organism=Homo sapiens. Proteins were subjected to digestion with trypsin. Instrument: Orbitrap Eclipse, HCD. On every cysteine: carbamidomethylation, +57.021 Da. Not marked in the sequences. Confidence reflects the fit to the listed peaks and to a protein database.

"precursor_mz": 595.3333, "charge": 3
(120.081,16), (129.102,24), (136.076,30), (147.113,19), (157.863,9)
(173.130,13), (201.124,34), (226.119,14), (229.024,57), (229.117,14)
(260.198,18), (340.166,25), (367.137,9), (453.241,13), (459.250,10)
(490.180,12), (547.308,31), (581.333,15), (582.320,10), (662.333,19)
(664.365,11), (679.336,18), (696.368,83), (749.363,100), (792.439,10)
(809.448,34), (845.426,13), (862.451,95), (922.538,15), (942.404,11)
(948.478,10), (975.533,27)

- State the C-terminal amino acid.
  Lysine, written K.

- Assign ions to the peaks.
  * 129.102 = y1-18
* 147.113 = y1
* 201.124 = a2
* 226.119 = internal-PQ
* 229.117 = b2
* 260.198 = y2
* 453.241 = internal-PQNL
* 547.308 = y5
* 582.320 = b5
* 662.333 = y6
* 679.336 = b6-17
* 696.368 = b6
* 749.363 = y7
* 792.439 = b7-17
* 809.448 = b7
* 845.426 = y8-17
* 862.451 = y8
* 922.538 = b8
* 975.533 = y9

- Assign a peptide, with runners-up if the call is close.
    DLKPQNLLISDTGELK, probability 0.99

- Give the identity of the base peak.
  Ion y7 is the peak at m/z 749.363: the last 7 residues (SDTGELK), charge 1+.

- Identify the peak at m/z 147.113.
  The peak at m/z 147.113 belongs to y1, i.e. the last residue (K), charge 1+.

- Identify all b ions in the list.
  b2, b5, b6, b7 and b8.